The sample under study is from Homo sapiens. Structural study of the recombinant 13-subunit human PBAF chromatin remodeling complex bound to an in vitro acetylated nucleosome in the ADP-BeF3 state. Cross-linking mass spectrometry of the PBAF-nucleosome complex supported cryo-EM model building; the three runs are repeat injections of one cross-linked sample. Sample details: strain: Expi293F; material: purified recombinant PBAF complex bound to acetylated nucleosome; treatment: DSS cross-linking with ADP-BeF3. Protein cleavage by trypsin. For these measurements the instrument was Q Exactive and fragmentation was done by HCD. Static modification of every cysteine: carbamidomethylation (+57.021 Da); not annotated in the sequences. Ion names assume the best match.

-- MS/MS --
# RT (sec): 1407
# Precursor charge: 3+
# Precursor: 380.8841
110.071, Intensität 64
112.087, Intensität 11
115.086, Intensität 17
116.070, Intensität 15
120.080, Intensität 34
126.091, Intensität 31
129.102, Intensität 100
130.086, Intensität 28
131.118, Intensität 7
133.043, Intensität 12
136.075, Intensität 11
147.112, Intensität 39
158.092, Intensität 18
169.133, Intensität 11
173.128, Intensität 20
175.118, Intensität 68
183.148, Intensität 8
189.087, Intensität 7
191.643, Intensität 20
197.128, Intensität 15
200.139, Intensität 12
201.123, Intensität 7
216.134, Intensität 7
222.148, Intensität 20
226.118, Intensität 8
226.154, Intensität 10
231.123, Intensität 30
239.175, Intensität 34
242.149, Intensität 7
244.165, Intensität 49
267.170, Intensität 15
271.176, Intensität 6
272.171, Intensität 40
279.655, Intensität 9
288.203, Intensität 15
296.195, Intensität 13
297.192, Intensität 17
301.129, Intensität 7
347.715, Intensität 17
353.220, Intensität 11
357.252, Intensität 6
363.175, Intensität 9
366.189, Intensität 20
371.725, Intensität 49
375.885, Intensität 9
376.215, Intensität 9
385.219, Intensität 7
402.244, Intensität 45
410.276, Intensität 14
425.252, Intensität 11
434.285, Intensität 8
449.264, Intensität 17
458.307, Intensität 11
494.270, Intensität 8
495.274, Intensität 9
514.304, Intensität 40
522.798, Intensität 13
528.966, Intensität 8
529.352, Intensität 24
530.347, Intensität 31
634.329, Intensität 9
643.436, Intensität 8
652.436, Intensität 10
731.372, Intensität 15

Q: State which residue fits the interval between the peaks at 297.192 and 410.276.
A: It works out to 113.084, which fits leucine or isoleucine (L/I) (residue mass 113.084).

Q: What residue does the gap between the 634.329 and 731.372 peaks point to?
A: Observed difference: 97.043. Matching residue: proline (P). Residue mass: 97.053.

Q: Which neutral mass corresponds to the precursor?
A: 1139.630 Da, the result of (m/z minus 1.00728) times 3.

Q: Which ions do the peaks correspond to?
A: y1 +K 147.11, y3++ +VV 173.13, y5 +CE 634.33, y6 +P 731.37, y6++ 366.19, b2 +KA 200.14, b3 +P 297.19, b4 +I 410.28, y1-H2O 129.10, y1-NH3 130.09, b4-NH3++ 197.13, immonium C(cam) 133.04

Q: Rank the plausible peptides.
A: KAPIPCEVVK, confident

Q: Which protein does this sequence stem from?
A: AT-rich interactive domain-containing protein 2 (ARID2, Q68CP9), residues 706 to 715.